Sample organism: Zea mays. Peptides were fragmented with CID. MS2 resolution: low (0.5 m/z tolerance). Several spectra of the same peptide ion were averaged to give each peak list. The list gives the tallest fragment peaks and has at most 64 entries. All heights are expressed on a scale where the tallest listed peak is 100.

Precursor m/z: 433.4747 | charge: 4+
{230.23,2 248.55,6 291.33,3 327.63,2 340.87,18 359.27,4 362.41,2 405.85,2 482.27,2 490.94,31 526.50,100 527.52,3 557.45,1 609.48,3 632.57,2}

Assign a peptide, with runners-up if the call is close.
(tmt)-EHIAAYGEGNERR [secure, 99%]

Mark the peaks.
490.94,y8++
526.50,y9++
359.27,b1
340.87,b4++